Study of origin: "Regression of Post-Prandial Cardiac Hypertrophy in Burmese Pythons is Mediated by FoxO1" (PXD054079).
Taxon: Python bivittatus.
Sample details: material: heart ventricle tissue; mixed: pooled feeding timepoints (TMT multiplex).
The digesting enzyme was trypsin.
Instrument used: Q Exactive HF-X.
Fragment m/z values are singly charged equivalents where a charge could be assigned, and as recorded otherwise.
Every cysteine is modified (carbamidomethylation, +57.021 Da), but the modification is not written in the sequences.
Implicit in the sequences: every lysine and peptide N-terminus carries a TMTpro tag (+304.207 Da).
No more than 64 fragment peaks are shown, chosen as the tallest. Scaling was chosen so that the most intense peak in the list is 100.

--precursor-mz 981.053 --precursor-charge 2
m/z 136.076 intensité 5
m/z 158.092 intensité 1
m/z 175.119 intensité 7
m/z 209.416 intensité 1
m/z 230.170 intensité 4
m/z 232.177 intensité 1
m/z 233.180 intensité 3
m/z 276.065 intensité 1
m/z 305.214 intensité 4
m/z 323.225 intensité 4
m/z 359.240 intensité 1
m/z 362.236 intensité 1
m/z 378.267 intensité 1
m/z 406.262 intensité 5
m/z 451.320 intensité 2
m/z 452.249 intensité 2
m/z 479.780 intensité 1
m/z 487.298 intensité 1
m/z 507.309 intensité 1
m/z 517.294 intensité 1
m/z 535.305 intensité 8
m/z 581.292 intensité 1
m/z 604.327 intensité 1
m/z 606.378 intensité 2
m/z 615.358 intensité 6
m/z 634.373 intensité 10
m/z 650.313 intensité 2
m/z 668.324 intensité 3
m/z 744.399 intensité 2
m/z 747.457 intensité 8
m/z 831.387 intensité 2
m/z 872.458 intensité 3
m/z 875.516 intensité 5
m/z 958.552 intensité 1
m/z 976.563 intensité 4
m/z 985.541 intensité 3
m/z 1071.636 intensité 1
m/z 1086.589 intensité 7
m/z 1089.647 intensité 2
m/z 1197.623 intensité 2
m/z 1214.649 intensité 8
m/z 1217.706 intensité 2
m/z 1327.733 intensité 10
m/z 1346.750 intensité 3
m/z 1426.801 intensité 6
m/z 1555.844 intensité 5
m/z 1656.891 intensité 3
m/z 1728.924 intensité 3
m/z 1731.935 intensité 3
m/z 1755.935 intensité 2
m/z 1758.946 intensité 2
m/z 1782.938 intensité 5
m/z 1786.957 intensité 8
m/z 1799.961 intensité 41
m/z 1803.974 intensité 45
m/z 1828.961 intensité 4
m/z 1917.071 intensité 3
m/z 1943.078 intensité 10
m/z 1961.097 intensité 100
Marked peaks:
m/z 175.119: y1
m/z 359.240: y3
m/z 487.298: y4
m/z 615.358: y5
m/z 744.399: y6
m/z 872.458: y7
m/z 985.541: y8
m/z 1086.589: y9
m/z 1214.649: y10
m/z 1327.733: y11
m/z 1426.801: y12
m/z 1555.844: y13
m/z 406.262: b1
m/z 535.305: b2
m/z 634.373: b3
m/z 747.457: b4
m/z 875.516: b5
m/z 976.563: b6
m/z 1089.647: b7
m/z 1217.706: b8
m/z 1346.750: b9
m/z 158.092: y1-NH3
m/z 1197.623: y10-NH3
m/z 517.294: b2-H2O
m/z 958.552: b6-H2O
m/z 1071.636: b7-H2O
m/z 378.267: a1
m/z 507.309: a2
m/z 606.378: a3
m/z 1961.097: parent
m/z 305.214: whole tag
Candidates, best first:
  TEVLQTLQEQQAIR: secure
Mods: only the fixed ones; Bonds covered: 12 of 13; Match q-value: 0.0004; From protein: Microtubule-actin cross-linking factor 1 isoform X1 (MACF1, A0A9F2QZF6); Protein positions: 3402-3415; Taxon: Python bivittatus; Neutral mass: 1960.091 Da